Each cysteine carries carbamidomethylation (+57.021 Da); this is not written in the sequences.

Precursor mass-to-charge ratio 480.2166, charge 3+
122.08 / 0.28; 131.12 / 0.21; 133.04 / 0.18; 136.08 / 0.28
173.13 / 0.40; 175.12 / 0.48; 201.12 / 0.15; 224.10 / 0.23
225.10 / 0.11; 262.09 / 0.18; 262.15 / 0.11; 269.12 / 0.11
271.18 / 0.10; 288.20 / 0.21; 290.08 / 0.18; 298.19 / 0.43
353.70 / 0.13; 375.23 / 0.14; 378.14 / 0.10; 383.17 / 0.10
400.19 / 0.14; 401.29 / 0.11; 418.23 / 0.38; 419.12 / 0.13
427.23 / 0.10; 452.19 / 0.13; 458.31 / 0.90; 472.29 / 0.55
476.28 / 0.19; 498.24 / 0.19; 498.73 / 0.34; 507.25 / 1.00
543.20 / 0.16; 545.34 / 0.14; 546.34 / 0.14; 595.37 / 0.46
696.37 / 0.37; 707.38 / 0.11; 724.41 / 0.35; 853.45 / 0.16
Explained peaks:
| m/z | ion |
|---|---|
| 133.04 | imm(C(cam)) |
| 136.08 | imm(Y) |
| 175.12 | y1 |
| 262.15 | y2 |
| 375.23 | y3 |
| 383.17 | b4 |
| 476.28 | y4 |
| 543.20 | b5 |
| 696.37 | y6 |
Putative IDs:
- HSSACAEGYTLSR 99%
PTMs: only the fixed ones
Chemical formula: C58H91N19O22S
Calculated monoisotopic mass: 1437.6307 Da
Explained intensity: 20%
Bond coverage: 7 of 12
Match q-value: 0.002
Species: Mus musculus
Precursor neutral mass: 1437.628 Da
Residues the ladder does not order: H1-A4, A6-E7, G8-Y9

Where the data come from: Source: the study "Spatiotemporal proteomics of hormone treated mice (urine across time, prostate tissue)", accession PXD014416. The sample was taken from Mus musculus. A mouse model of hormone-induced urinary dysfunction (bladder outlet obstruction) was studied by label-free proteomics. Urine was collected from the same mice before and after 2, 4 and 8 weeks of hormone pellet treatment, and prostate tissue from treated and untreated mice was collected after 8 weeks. Experimental condition: material: urine; treatment: untreated (before hormone pellet); time: 0 weeks. The protein sample was treated with trypsin for digestion. Setup: Q Exactive, HCD.